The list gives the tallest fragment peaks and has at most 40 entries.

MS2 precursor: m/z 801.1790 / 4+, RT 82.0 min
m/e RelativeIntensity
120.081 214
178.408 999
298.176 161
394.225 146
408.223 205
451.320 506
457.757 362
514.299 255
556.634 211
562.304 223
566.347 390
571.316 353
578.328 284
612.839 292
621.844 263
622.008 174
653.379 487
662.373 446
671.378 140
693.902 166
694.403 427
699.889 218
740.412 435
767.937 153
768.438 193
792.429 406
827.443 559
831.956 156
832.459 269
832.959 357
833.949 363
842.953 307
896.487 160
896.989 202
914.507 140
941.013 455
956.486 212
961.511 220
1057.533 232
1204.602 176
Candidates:
  (+304.21)-EHPFVLQSVGGQTLTVFTESSSDK(+304.21), almost certain, 99%
Mods: a TMTpro tag on the N-terminus and a TMTpro tag on K24
Theoretical neutral mass: 3200.6851 Da
Mass error: +0.6 ppm
Share of listed intensity explained: 66%
Labelled peaks:
* 120.081 = immonium F
* 408.223 = b4++
* 451.320 = y1
* 457.757 = b5++
* 514.299 = b6++
* 566.347 = y2
* 571.316 = b2
* 578.328 = b7++
* 612.839 = b8-H2O++
* 621.844 = b8++
* 653.379 = y3
* 662.373 = b9-H2O++
* 671.378 = b9++
* 699.889 = b10++
* 740.412 = y4
* 792.429 = b12++
* 827.443 = y5
* 833.949 = b13-H2O++
* 842.953 = b13++
* 896.487 = b5-H2O
* 914.507 = b5
* 941.013 = b15-H2O++
* 956.486 = y6
* 1057.533 = y7
* 1204.602 = y8

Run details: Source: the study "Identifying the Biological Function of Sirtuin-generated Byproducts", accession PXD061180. organism=Homo sapiens. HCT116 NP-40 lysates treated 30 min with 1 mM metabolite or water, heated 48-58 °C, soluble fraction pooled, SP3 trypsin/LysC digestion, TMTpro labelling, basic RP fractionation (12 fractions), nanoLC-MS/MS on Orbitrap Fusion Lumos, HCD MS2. Experimental condition: strain: HCT116; material: cell lysate; extract: soluble fraction after 48-58 °C heat gradient; multiplexed treatments: water control, O-acetyl-ADP-ribose, ADP-ribose, nicotinamide, NAD, AMP (1 mM each). Proteins were cut into peptides with trypsin. The measurements used Orbitrap Fusion Lumos as the mass spectrometer and HCD for fragmentation.